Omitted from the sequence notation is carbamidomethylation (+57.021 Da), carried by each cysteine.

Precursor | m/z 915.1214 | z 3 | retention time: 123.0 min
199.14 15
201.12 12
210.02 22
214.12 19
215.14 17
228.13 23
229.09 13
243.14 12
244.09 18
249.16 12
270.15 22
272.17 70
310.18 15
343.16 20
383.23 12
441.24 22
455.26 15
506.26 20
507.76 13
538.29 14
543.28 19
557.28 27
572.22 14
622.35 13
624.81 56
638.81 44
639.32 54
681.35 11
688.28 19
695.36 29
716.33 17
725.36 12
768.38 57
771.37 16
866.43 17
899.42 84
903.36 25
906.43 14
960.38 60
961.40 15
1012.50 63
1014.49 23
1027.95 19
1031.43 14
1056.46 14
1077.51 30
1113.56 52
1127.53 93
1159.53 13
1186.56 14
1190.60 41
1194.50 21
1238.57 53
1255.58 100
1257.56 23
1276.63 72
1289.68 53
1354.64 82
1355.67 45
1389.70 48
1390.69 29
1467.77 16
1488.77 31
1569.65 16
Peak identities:
215.14 → int. TI
228.13 → int. VQ
243.14 → int. IE
244.09 → int. QD
270.15 → b3
310.18 → y2
383.23 → b4
507.76 → b9 2+
538.29 → y4
557.28 → b10 2+
638.81 → b11 2+
639.32 → y5
695.36 → b12 2+
725.36 → y12-H2O 2+
768.38 → y6
771.37 → b7
866.43 → b15 2+
899.42 → y7
1012.50 → y8
1014.49 → b9
1113.56 → b10
1127.53 → y9
1238.57 → y10-NH3
1255.58 → y10
1276.63 → b11
1354.64 → y11
1389.70 → b12
1488.77 → b13
Peptide: APTIEQMKDVYIVQDLMETDLYK
Certainty: 99%
Other candidates: nothing close
Modified residues: none
Chemical formula: C122H195N27O40S2
Calculated monoisotopic mass: 2742.3496 Da
Backbone bonds with an ion: 15 of 22
Precursor neutral mass: 2742.342 Da

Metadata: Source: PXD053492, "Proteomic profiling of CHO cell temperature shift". Sample organism: Cricetulus griseus. Digest: trypsin. The measurements used Orbitrap Eclipse as the mass spectrometer and HCD for fragmentation.